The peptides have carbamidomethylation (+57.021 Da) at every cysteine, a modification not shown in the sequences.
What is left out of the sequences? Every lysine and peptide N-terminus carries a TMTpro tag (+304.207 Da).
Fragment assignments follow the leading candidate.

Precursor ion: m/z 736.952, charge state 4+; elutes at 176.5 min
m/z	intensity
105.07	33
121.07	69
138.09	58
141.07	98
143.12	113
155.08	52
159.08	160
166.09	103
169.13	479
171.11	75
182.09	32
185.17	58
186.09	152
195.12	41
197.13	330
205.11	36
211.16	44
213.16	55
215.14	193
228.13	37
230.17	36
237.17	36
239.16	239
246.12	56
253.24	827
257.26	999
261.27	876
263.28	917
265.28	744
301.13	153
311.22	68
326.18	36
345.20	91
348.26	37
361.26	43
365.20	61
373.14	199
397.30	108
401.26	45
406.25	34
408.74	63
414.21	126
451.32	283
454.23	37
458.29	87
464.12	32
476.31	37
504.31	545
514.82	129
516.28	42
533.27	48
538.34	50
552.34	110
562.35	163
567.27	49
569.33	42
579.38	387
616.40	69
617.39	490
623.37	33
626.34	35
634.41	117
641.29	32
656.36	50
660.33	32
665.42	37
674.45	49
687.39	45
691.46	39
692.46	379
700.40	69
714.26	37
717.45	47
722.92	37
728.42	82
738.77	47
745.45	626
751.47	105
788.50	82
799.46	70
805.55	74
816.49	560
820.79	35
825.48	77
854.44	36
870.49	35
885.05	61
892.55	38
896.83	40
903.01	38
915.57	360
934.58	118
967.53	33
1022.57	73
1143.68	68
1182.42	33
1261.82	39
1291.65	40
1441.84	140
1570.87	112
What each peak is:
b4 745.45
b5 816.49
b2 504.31
b3 617.39
y2 579.38
y3 692.46
b6 915.57
y1 451.32
y2-17 562.35
b11 1441.84
y5 934.58
b12-18 1570.87
PVLIE internal 552.34
b4-17 728.42
a5 788.50
y4 805.55
b5-17 799.46
b8 1143.68
y13-18^2 892.55
a1 348.26
a2 476.31
PVLIEI internal 665.42
Proposed peptide: AQIQAVIDANIFPVLIEILQK
Match probability: 99%
Alternatives: none close
Intensity explained: 33% | Bond coverage: 12 of 20 | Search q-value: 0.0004 | Protein: Importin subunit alpha-7 isoform X1 (Kpna6, A0A9J7JFG3) | Residues: 441-461 | Protein's organism: Cricetulus griseus | Neutral mass: 2943.779 Da

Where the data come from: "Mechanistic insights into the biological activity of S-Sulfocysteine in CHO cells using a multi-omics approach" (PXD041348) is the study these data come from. The material is from Cricetulus griseus. Recorded for this sample: run type: fraction series; strain: CHO-K1 GS; material: cells; extract: tryptic peptides, high pH reversed-phase fraction; fraction: fraction 1. Proteins were proteolysed with trypsin. Analysis was carried out on timsTOF Pro.